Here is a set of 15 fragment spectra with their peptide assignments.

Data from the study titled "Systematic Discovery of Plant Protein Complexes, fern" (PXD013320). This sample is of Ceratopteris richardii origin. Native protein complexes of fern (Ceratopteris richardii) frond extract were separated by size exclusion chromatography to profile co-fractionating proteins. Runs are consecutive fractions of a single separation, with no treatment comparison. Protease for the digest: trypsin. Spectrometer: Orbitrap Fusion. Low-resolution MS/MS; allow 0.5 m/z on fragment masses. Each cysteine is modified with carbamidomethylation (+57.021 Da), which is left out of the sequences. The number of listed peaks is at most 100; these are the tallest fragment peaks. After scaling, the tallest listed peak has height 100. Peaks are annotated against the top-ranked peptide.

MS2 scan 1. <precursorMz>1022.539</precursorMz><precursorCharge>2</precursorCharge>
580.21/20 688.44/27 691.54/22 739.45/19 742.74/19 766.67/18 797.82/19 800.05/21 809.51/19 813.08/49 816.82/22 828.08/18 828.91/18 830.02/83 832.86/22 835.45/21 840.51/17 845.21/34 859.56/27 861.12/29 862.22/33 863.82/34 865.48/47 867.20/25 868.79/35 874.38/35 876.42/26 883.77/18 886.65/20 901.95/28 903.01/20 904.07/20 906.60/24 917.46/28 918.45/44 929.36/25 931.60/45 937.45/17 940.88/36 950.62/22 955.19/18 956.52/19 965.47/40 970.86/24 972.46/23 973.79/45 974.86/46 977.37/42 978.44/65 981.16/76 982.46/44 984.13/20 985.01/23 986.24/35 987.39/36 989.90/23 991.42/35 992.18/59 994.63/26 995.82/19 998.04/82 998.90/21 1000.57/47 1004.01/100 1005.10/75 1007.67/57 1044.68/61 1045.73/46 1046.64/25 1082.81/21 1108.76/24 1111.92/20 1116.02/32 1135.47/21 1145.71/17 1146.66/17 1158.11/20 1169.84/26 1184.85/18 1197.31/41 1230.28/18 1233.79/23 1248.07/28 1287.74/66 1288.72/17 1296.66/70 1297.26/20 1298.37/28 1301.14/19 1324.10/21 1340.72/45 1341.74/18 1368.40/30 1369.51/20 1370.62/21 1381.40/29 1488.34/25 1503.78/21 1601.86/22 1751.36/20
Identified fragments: 931.60 y9, 1044.68 y10, 1287.74 y12, 1503.78 y14, 1000.57 b10, 1184.85 b12, 739.45 b8-H2O, 1045.73 y10 isotope, 1288.72 y12 isotope
Leading candidate: LLGGSLSEGWIANAEQALSK
Certainty: 90%
Other contenders: none close

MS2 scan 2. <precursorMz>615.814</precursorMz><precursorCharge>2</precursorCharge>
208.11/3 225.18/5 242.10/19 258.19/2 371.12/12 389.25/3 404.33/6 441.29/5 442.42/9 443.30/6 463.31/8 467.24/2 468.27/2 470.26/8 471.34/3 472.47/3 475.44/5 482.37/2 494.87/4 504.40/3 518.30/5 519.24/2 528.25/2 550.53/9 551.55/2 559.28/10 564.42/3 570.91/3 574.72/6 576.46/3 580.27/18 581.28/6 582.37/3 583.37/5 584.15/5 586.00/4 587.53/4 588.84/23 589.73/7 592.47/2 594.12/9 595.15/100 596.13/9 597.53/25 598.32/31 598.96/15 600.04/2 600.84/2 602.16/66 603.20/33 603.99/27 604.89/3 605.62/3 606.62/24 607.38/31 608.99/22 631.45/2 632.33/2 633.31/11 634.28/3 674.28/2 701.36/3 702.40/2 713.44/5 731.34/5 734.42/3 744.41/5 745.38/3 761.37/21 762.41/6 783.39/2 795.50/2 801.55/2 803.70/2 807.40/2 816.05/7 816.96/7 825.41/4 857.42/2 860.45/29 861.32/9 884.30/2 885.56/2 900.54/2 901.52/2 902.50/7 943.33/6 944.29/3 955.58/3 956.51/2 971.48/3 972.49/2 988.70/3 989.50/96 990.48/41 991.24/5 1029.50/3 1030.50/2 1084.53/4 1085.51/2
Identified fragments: 389.25 y3, 518.30 y4, 633.31 y5, 761.37 y6, 860.45 y7, 989.50 y8, 559.28 y9²⁺, 242.10 b2, 371.12 b3, 470.26 b4, 598.32 b5, 713.44 b6, 955.58 b8, 1084.53 b9, 258.19 y2-H2O, 971.48 y8-H2O, 225.18 b2-NH3, 580.27 b5-H2O, 825.41 b7-NH3, 442.42 a4, 606.62 precursor-H2O²⁺, 471.34 b4 isotope, 519.24 y4 isotope, 634.28 y5 isotope, 762.41 y6 isotope, 861.32 y7 isotope, 956.51 b8 isotope, 990.48 y8 isotope, 1085.51 b9 isotope
Leading candidate: LQEVQDELEK
Certainty: 99%
Other contenders: none close

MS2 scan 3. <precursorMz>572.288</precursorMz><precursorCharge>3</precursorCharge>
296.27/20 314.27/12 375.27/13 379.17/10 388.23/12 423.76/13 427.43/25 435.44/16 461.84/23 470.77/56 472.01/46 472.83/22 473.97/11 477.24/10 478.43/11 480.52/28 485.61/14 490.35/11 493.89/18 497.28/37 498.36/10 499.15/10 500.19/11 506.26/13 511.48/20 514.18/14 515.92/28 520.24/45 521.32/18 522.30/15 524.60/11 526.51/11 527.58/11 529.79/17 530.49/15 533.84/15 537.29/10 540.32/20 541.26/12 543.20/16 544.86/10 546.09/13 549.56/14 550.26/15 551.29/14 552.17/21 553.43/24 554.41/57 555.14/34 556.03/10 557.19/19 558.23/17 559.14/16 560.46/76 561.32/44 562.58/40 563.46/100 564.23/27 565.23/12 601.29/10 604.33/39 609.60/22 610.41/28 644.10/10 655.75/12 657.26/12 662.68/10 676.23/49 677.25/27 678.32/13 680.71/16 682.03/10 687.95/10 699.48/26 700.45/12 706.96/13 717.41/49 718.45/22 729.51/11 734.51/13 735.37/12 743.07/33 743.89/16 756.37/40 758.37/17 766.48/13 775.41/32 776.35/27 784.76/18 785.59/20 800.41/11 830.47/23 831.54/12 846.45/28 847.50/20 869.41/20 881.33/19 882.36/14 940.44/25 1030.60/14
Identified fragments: 676.23 y7, 775.41 y8, 388.23 y8²⁺, 846.45 y9, 423.76 y9²⁺, 480.52 y10²⁺, 529.79 y11²⁺, 699.48 y14²⁺, 743.07 y15²⁺, 800.41 y16²⁺, 657.26 b6, 756.37 b7, 869.41 b8, 435.44 b8²⁺, 940.44 b9, 470.77 b9²⁺, 520.24 b10²⁺, 706.96 b14²⁺, 677.25 y7 isotope, 847.50 y9 isotope
Leading candidate: DDSPLEVIAVNDSGGVK
Certainty: 99%
Other contenders: none close

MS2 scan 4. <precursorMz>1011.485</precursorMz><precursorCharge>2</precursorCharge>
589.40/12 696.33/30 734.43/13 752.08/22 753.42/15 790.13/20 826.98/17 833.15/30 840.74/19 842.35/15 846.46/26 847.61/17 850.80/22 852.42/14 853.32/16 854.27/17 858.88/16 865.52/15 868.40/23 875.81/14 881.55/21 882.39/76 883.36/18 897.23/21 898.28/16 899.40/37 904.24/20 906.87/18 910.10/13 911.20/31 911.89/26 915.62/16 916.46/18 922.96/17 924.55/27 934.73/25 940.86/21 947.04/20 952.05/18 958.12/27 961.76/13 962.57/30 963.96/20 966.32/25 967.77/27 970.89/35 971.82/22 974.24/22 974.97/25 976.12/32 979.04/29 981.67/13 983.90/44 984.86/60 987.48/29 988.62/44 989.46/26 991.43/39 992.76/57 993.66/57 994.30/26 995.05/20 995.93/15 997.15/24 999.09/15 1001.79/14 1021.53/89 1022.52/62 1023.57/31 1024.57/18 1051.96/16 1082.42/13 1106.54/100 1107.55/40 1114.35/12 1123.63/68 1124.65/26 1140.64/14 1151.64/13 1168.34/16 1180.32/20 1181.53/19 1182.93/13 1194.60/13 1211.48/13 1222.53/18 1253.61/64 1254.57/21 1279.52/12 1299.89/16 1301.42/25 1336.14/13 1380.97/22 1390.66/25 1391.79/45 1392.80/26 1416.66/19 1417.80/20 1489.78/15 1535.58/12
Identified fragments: 846.46 y7, 1106.54 y9, 1253.61 y10, 1416.66 y11, 916.46 b7, 1390.66 b11, 1489.78 b12, 589.40 b5-NH3, 899.40 b7-NH3, 847.61 y7 isotope, 1107.55 y9 isotope, 1254.57 y10 isotope, 1417.80 y11 isotope
Leading candidate: YLNSQYFPYTIVEDNR
Certainty: 90%
Other contenders: none close

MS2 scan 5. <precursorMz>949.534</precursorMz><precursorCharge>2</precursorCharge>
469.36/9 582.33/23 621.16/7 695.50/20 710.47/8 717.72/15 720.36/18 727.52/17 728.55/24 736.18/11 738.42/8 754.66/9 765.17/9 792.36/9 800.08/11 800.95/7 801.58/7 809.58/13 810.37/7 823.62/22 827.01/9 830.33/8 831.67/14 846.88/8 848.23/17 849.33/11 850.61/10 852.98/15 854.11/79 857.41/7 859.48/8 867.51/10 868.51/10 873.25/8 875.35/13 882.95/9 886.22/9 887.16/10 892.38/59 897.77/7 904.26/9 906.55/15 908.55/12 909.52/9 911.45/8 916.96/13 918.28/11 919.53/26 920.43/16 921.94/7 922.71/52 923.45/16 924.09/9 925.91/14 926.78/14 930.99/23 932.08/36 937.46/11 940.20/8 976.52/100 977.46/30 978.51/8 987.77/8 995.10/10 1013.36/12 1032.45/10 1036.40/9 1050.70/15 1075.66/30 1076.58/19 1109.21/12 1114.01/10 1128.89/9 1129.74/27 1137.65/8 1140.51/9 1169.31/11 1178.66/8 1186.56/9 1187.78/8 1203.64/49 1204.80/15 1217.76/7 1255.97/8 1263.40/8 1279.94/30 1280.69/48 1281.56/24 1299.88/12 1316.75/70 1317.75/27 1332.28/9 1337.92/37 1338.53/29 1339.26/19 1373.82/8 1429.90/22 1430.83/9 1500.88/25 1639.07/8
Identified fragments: 720.36 y6, 919.53 y8, 976.52 y9, 1075.66 y10, 1203.64 y11, 1316.75 y12, 1429.90 y13, 1500.88 y14, 857.41 y17²⁺, 469.36 b6, 582.33 b7, 695.50 b8, 823.62 b9, 922.71 b10, 1050.70 b12, 1178.66 b13, 1279.94 b14, 920.43 y8 isotope, 977.46 y9 isotope, 1076.58 y10 isotope, 1204.80 y11 isotope, 1317.75 y12 isotope, 1430.83 y13 isotope
Leading candidate: LAGGVAIIQVGAQTETELK
Certainty: 99%
Other contenders: none close

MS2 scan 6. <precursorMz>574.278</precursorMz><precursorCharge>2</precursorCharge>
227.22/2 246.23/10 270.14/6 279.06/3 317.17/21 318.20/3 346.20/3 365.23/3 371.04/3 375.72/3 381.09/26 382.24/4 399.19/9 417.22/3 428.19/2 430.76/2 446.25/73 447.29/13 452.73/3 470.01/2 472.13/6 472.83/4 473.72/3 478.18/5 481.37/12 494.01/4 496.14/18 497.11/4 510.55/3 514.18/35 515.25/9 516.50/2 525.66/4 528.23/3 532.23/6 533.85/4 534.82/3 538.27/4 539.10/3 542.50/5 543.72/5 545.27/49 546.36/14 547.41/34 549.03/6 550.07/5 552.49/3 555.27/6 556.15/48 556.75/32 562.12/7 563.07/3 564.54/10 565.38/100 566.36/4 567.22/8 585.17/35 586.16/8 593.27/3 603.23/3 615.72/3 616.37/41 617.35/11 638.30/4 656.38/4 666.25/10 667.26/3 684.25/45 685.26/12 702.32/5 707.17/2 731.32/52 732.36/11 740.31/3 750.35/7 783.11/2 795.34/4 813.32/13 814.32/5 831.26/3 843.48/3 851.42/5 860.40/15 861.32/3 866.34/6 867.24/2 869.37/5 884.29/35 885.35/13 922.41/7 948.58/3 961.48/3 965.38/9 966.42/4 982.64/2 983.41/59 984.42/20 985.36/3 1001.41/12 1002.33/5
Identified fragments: 246.23 y2, 317.17 y3, 446.25 y4, 545.27 y5, 616.37 y6, 731.32 y7, 860.40 y8, 961.48 y9, 481.37 y9²⁺, 417.22 b4, 532.23 b5, 603.23 b6, 702.32 b7, 831.26 b8, 1001.41 b10, 428.19 y4-H2O, 528.23 y5-NH3, 270.14 b3-H2O, 399.19 b4-H2O, 514.18 b5-H2O, 585.17 b6-H2O, 684.25 b7-H2O, 813.32 b8-H2O, 884.29 b9-H2O, 983.41 b10-H2O, 565.38 precursor-H2O²⁺, 447.29 y4 isotope, 515.25 b5-H2O isotope, 546.36 y5 isotope, 586.16 b6-H2O isotope, 617.35 y6 isotope, 685.26 b7-H2O isotope, 732.36 y7 isotope, 814.32 b8-H2O isotope, 861.32 y8 isotope, 885.35 b9-H2O isotope, 984.42 b10-H2O isotope, 1002.33 b10 isotope
Leading candidate: EGTEDAVEAVK
Certainty: 99%
Other contenders: none close

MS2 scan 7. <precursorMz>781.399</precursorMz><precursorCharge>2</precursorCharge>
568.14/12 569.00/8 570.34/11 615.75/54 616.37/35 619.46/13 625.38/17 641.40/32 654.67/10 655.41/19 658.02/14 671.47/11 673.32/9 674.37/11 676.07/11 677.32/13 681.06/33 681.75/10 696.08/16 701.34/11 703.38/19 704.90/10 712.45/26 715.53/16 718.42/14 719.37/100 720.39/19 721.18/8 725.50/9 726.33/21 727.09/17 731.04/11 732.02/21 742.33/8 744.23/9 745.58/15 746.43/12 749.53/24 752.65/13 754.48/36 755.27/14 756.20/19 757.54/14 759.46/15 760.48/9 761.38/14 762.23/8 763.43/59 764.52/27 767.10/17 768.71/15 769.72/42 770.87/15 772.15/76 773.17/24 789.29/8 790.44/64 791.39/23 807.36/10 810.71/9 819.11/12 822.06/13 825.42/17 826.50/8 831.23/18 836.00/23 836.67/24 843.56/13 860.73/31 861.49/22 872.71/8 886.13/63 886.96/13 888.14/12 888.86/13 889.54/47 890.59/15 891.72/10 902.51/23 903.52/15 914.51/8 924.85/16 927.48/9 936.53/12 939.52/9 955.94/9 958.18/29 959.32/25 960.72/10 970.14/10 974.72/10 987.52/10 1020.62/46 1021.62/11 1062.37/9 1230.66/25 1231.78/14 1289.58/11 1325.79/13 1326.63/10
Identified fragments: 719.37 y6, 790.44 y7, 889.54 y8, 1020.62 y9, 1230.66 y11, 615.75 y11²⁺, 673.32 b6, 843.56 b8, 701.34 y6-H2O, 655.41 b6-H2O, 754.48 b7-H2O, 772.15 precursor-H2O²⁺, 720.39 y6 isotope, 791.39 y7 isotope, 890.59 y8 isotope, 1021.62 y9 isotope, 1231.78 y11 isotope
Leading candidate: ISMPIMVAPTAM(ox)QR
Certainty: 90%
Other contenders: none close

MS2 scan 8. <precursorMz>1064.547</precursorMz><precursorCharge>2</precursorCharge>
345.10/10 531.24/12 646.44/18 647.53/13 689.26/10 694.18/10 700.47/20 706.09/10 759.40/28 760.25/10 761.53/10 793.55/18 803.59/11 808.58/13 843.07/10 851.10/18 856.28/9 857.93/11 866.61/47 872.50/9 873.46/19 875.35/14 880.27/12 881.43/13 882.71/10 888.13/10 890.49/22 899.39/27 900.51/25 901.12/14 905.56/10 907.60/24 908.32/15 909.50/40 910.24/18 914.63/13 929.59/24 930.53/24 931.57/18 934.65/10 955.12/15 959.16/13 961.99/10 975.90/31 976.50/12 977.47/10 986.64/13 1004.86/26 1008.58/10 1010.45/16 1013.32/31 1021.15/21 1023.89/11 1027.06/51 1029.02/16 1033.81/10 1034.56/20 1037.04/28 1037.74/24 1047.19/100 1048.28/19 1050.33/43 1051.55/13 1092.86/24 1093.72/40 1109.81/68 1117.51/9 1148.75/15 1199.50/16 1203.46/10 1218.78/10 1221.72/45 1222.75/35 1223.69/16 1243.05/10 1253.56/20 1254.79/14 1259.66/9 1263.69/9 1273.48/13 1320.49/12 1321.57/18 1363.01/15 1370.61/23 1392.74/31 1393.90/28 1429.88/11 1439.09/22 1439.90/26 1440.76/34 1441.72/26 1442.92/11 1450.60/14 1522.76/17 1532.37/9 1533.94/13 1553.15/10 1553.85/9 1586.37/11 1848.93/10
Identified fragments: 531.24 y5, 646.44 y6, 759.40 y7, 872.50 y8, 929.59 y9, 1221.72 y11, 909.50 y17²⁺, 808.58 b7, 907.60 b8, 1199.50 b10, 1848.93 b17-H2O, 760.25 y7 isotope, 1222.75 y11 isotope
Leading candidate: FYSPLEAVEYGIIDGVIDK
Certainty: 90%
Other contenders: none close

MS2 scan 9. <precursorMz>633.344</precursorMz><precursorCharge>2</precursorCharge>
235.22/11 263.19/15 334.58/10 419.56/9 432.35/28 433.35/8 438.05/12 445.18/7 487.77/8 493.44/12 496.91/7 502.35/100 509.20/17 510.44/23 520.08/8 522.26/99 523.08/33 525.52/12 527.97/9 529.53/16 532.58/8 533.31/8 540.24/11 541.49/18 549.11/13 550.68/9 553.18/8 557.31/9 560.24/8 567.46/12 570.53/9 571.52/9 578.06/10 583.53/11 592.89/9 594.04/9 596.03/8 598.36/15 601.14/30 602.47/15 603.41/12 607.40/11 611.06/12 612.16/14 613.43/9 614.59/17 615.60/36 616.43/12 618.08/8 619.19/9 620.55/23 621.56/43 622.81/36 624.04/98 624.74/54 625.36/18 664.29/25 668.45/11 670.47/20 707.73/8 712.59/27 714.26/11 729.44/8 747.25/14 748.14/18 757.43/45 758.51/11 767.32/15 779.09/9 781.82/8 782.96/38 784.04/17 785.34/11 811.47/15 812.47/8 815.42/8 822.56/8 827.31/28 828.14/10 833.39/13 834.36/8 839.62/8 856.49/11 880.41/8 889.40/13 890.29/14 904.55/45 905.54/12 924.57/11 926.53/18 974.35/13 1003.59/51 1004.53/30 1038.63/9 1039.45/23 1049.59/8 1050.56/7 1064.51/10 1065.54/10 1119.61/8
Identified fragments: 670.47 y6, 757.43 y7, 904.55 y8, 1003.59 y9, 502.35 y9²⁺, 263.19 b2, 509.20 b4, 822.56 b7, 1119.61 b10, 235.22 a2, 624.04 precursor-H2O²⁺, 758.51 y7 isotope, 905.54 y8 isotope, 1004.53 y9 isotope
Leading candidate: YVVM(ox)SPEILAK
Certainty: 98%
Other contenders: none close

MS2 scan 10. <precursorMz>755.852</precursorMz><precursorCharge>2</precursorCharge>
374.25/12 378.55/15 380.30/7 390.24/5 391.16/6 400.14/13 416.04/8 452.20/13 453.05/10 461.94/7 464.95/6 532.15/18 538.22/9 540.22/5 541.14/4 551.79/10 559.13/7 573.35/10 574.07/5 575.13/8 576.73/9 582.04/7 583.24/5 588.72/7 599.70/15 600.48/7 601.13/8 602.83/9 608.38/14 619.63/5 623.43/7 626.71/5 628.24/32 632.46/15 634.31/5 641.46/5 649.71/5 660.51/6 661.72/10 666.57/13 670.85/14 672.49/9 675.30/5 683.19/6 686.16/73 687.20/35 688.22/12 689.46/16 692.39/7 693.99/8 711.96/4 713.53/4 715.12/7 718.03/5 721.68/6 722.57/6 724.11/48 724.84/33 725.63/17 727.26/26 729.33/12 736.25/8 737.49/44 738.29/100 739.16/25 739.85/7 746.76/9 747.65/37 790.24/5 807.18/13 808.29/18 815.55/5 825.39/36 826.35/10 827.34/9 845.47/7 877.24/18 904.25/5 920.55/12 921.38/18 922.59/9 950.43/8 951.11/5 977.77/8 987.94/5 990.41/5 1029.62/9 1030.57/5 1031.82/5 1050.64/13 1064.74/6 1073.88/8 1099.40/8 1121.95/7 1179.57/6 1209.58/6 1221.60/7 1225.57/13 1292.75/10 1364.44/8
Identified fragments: 374.25 y3, 686.16 y6, 920.55 y8, 1221.60 y11, 1292.75 y12, 391.16 b4, 825.39 b8, 573.35 b6-H2O, 736.25 b7-H2O, 746.76 precursor-H2O²⁺, 747.65 precursor-NH3²⁺, 687.20 y6 isotope, 826.35 b8 isotope
Leading candidate: AM(ox)ATAEYAPNTAQR
Certainty: 99%
Other contenders: none close

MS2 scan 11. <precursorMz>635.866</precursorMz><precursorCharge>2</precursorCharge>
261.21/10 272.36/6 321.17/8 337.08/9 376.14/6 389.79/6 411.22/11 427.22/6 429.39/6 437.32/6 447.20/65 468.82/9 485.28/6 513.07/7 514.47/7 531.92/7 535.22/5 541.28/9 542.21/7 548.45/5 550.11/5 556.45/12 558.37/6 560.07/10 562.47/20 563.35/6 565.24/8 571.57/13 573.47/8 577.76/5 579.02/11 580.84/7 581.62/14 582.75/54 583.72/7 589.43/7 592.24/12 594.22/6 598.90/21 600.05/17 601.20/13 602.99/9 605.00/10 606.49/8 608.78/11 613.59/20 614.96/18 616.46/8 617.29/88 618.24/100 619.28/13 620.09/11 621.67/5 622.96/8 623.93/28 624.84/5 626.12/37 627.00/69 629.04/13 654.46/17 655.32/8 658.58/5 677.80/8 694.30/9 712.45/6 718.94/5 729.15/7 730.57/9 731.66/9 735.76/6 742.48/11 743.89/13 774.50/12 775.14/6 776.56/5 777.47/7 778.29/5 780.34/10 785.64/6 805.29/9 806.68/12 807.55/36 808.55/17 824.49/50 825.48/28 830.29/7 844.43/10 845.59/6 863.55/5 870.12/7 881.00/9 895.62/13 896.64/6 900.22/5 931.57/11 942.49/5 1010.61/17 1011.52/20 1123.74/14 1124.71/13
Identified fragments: 261.21 y2, 376.14 y3, 447.20 y4, 617.29 y6, 844.43 y8, 931.57 y9, 427.22 b4, 541.28 b5, 654.46 b6, 824.49 b8, 895.62 b9, 1010.61 b10, 1123.74 b11, 712.45 y7-H2O, 807.55 b8-NH3, 627.00 precursor-H2O²⁺, 655.32 b6 isotope, 808.55 b8-NH3 isotope, 825.48 b8 isotope, 845.59 y8 isotope, 896.64 b9 isotope
Leading candidate: IIISNLGIADLE
Certainty: 99%
Other contenders: none close

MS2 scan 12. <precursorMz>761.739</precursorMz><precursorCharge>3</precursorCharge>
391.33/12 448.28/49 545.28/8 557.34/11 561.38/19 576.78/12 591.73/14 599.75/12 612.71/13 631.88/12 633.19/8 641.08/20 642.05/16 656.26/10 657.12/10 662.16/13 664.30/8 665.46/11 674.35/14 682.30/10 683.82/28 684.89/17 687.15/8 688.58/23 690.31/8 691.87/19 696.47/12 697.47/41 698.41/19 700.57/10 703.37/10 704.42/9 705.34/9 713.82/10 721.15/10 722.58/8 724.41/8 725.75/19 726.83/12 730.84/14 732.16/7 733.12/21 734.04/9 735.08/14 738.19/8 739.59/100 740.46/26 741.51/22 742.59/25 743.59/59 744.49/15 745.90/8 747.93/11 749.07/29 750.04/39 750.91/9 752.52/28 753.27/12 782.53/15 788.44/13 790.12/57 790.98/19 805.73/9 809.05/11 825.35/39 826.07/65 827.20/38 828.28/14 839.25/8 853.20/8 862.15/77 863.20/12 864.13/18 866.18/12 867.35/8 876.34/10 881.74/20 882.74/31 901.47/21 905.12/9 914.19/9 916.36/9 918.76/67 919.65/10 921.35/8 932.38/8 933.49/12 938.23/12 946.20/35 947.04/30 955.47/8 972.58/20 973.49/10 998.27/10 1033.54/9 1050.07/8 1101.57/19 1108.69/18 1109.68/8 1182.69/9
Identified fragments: 391.33 y3, 448.28 y4, 561.38 y5, 674.35 y6, 788.44 y7, 901.47 y8, 972.58 y9, 1182.69 y11, 864.13 y16²⁺, 1050.07 y20²⁺, 557.34 b6, 1101.57 b11, 691.87 b14²⁺, 805.73 b16²⁺, 862.15 b17²⁺, 918.76 b18²⁺, 739.59 b15-H2O²⁺, 853.20 b17-H2O²⁺
Leading candidate: IASGEVFGPDQPIALNLLGSER
Certainty: 99%
Other contenders: none close

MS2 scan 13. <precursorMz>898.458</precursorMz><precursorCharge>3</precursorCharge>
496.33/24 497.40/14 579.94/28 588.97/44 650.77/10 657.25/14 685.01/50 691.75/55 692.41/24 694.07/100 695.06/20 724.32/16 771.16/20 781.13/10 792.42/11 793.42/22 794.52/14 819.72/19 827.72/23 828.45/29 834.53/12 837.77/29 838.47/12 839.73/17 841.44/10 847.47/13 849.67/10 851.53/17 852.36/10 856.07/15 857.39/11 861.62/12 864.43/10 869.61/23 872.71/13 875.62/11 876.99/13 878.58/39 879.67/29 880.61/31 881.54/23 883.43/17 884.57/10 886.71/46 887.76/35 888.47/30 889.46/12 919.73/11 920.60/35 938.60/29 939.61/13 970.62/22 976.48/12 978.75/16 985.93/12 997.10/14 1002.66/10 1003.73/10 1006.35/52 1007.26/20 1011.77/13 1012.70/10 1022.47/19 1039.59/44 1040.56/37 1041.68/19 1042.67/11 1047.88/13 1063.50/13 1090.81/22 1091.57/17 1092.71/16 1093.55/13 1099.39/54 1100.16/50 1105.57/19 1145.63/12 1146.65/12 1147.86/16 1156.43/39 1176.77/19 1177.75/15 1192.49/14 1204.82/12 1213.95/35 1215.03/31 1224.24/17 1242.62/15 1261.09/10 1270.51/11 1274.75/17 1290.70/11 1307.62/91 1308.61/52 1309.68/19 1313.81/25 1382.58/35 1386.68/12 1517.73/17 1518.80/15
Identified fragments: 496.33 y4, 724.32 y6, 938.60 y8, 1039.59 y9, 1176.77 y10, 588.97 y10²⁺, 694.07 y12²⁺, 851.53 y15²⁺, 970.62 y17²⁺, 1006.35 y18²⁺, 1099.39 y19²⁺, 1156.43 y20²⁺, 1213.95 y21²⁺, 1270.51 y22²⁺, 1105.57 b10, 1192.49 b11, 1307.62 b12, 1517.73 b14, 878.58 b16²⁺, 1386.68 y12 or b13-H2O, 939.61 y8 isotope, 1040.56 y9 isotope, 1177.75 y10 isotope, 1308.61 b12 isotope, 1518.80 b14 isotope
Leading candidate: GPLDNWATHLSDPLHTTIIDTFTK
Certainty: 99%
Other contenders: none close

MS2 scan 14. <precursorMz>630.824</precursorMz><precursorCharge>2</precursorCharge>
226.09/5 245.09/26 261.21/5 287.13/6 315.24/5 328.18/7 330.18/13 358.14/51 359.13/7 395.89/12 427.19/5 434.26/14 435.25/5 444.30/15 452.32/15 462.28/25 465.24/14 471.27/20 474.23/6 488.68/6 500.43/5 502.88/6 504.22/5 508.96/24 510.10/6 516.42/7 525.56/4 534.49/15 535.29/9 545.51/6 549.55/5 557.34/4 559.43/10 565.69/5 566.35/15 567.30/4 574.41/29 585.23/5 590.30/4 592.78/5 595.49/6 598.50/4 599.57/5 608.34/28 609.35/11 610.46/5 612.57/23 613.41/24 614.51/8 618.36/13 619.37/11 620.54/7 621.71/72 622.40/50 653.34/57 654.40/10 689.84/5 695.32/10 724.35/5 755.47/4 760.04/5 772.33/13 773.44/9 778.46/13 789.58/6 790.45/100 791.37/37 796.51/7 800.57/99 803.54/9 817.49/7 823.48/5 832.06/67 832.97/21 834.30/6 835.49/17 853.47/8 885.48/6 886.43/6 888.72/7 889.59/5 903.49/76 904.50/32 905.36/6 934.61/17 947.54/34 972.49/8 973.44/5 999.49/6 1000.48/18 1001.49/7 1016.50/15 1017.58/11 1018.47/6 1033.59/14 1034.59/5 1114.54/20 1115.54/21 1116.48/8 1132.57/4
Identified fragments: 261.21 y2, 465.24 y4, 566.35 y5, 653.34 y6, 790.45 y7, 395.89 y7²⁺, 903.49 y8, 452.32 y8²⁺, 1016.50 y9, 508.96 y9²⁺, 574.41 y10²⁺, 245.09 b2, 358.14 b3, 471.27 b4, 608.34 b5, 695.32 b6, 796.51 b7, 853.47 b8, 1000.48 b9, 1114.54 b10, 772.33 y7-H2O, 885.48 y8-H2O, 886.43 y8-NH3, 999.49 y9-NH3, 590.30 b5-H2O, 778.46 b7-H2O, 835.49 b8-H2O, 330.18 a3, 972.49 a9, 621.71 precursor-H2O²⁺, 359.13 b3 isotope, 567.30 y5 isotope, 609.35 b5 isotope, 654.40 y6 isotope, 791.37 y7 isotope, 904.50 y8 isotope, 1001.49 b9 isotope, 1017.58 y9 isotope
Leading candidate: (ac)-AMILHSTGFNK
Certainty: 99%
Other contenders: none close

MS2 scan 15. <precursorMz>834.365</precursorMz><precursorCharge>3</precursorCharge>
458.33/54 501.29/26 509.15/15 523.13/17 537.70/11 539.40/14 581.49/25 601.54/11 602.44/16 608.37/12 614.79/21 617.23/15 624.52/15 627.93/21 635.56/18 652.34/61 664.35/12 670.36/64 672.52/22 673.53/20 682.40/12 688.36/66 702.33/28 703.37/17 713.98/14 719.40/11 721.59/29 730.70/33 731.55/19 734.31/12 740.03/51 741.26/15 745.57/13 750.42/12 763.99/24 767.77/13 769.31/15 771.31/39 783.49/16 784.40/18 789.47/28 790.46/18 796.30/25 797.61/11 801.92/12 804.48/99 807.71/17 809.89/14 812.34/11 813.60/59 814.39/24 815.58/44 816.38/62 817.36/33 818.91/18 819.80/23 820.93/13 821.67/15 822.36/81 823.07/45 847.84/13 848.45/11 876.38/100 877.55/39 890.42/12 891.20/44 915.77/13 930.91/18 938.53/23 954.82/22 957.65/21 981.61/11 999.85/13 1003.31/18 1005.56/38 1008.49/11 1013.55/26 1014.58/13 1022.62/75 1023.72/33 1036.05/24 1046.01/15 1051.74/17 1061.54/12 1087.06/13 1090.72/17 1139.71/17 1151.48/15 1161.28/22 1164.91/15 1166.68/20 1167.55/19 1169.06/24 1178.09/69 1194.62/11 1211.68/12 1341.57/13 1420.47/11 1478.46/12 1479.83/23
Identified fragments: 458.33 y4, 702.33 y6, 789.47 y7, 876.38 y8, 721.59 y13²⁺, 1051.74 y20²⁺, 1087.06 y21²⁺, 1151.48 y22²⁺, 1003.31 b10, 581.49 b12²⁺, 682.40 b14²⁺, 1478.46 b15, 740.03 b15²⁺, 813.60 b16²⁺, 1022.62 b20²⁺, 1178.09 b23²⁺, 804.48 b16-H2O²⁺, 790.46 y7 isotope, 877.55 y8 isotope
Leading candidate: KAEASEGSNEGTSDDFSSDEPTIK
Certainty: 99%
Other contenders: none close